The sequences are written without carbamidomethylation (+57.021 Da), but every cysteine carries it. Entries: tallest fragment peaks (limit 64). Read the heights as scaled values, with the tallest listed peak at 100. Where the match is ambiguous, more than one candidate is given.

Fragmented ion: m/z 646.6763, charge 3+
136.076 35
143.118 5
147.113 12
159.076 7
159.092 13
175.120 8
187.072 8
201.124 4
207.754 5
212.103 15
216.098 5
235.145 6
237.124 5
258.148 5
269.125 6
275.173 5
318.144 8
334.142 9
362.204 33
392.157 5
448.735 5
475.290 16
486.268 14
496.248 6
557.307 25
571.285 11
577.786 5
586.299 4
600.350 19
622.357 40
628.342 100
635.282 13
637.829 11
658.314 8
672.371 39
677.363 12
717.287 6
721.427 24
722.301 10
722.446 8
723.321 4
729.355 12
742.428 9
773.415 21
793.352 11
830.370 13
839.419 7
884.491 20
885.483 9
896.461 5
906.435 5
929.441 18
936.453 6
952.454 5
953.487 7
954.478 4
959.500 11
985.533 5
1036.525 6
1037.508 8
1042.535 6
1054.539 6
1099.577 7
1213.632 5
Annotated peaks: 147.113 = y1 | 275.173 = y2 | 362.204 = y3 | 475.290 = y4 | 622.357 = y5 | 721.427 = y6 | 884.491 = y7 | 985.533 = y8 | 1099.577 = y10 | 1213.632 = y11 | 486.268 = b4 | 557.307 = b5 | 628.342 = b6 | 896.461 = b9 | 448.735 = b9++ | 953.487 = b10 | 1054.539 = b11 | 258.148 = y2-NH3 | 936.453 = b10-NH3 | 1036.525 = b11-H2O | 1037.508 = b11-NH3 | 600.350 = a6 | 159.076 = int. GT | 187.072 = int. DA | 201.124 = int. IS | 212.103 = int. PN | 216.098 = int. SQ | 269.125 = int. PNG | 136.076 = Y immonium
Peptide: TRLDAAPNGGTYVFISQK
Match probability: 99%
Not ruled out: nothing close
Elemental formula: C86H136N24O27; Calculated monoisotopic mass: 1937.0007 Da; Precursor error: +3.3 ppm; Bonds covered: 14 of 17; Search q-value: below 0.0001; Residues the ladder does not order: T1-D4

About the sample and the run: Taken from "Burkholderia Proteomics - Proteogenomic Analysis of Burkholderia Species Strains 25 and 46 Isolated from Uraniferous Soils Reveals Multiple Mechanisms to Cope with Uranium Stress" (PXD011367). Sample from Burkholderia sp. H5.7(2011). Sample conditions: strain: SRS-46; genome: SAMN08567954; material: cells; treatment: uranyl nitrate; dose: 1000 µM uranium; time: 1 day; medium: 4 M medium with 0.04% yeast extract. Proteins were subjected to digestion with trypsin. The mass spectrometer was Q Exactive.